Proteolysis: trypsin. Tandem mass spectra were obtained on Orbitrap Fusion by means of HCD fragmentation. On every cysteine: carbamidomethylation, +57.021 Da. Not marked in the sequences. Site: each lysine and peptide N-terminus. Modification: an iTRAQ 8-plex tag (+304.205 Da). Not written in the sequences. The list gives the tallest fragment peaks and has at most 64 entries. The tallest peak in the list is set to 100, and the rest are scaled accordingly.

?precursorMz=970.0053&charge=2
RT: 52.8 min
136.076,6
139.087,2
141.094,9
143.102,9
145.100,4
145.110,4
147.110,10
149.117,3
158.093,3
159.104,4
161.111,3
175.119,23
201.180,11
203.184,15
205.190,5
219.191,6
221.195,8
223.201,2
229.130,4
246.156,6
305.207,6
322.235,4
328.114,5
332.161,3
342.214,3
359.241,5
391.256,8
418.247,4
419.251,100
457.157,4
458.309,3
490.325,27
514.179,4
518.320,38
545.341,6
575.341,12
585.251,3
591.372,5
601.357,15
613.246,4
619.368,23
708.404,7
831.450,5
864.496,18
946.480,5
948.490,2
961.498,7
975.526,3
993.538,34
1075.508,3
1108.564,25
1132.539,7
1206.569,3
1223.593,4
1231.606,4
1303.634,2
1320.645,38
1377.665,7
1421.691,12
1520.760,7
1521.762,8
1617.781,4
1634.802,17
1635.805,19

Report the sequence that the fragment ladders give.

The precursor ion (m/z 970.0053, charge 2+) has a neutral mass of 1937.996 Da.

y ions, from the C-terminus, starting at water plus a proton (19.018):
y1 175.119: +156.101 = R
y2 246.156: +71.037 = A
y3 359.241: +113.085 = L/I
y4 458.309: +99.068 = V
y5 545.341: +87.032 = S
y6 708.404: +163.063 = Y
y? 864.496: +156.092 = a gap (could be R, or G + V, in either order)
y? 993.538: +129.042 = E
y? 1108.564: +115.026 = D
y? 1223.593: +115.029 = D
y? 1320.645: +97.052 = P
y? 1421.691: +101.046 = T
y? 1520.760: +99.069 = V
Step from the last y ion to MH+: 418.24 = N with the terminal +304.21

b series, read from the N-terminus, beginning at a proton (1.007):
b2 518.320: +517.313 = a gap (could be G + R, or N + V, after taking off the terminal +304.21, in either order)
b3 619.368: +101.048 = T
b5 831.450: +212.082 = a gap (could be D + P, in either order)
b6 946.480: +115.030 = D
b8 1132.539: +186.059 = a gap (could be A + D, or E + G, in either order)
b9 1231.606: +99.067 = V

The complement of y 864.496 lies 57.02 from b 1132.539: G

NVTPDDEGVYSVIAR is the matched peptide, and its calculated mass is 1938.000 Da. The ladders do not distinguish L from I.

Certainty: near certain, 99%
Ions assigned: 136.076: immonium Y, 158.093: y1-NH3+, 175.119: y1+, 229.130: y2-NH3+, 246.156: y2+, 328.114: internal PDD, 342.214: y3-NH3+, 359.241: y3+, 457.157: internal PDDE, 458.309: y4+, 490.325: a2+, 514.179: internal PDDEG, 518.320: b2+, 545.341: y5+, 591.372: a3+, 601.357: b3-H2O+, 613.246: internal PDDEGV, 619.368: b3+, 708.404: y6+, 831.450: b5+, 864.496: y8+, 946.480: b6+, 961.498: precursor-NH3++, 975.526: y9-H2O+, 993.538: y9+, 1108.564: y10+, 1132.539: b8+, 1206.569: y11-NH3+, 1223.593: y11+, 1231.606: b9+, 1320.645: y12+, 1421.691: y13+, 1520.760: y14+, 1521.762: y14+ isotope